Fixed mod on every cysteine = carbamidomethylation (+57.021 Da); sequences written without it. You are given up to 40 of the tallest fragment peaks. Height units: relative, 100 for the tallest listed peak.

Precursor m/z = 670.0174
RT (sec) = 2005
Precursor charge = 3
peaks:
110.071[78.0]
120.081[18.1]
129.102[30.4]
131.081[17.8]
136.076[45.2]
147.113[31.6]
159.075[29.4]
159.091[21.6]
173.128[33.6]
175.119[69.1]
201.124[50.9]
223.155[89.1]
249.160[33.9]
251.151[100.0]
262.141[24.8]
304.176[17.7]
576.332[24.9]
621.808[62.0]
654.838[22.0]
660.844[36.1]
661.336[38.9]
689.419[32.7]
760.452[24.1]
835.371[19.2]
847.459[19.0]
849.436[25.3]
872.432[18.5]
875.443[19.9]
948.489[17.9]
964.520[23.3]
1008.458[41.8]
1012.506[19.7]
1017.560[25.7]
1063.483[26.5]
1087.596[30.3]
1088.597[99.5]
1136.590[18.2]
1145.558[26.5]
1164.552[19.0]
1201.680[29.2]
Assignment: SAELN[+0.9840]KEVTSSTALIQTSK, probability 0.80
Marked peaks:
| m/z | ion |
|---|---|
| 689.419 | y6 |
| 147.113 | y1 |
| 129.102 | y1-H2O |
| 159.075 | b2 |
| 1017.560 | y10-H2O |
| 576.332 | y5 |
| 760.452 | y7 |
| 872.432 | b8 |
| 131.081 | a2 |

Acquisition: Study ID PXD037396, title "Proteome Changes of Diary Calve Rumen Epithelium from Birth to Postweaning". Source organism: Bos taurus. Digestion enzyme: trypsin. Peptides were fragmented with HCD and the spectra were recorded on Q Exactive HF.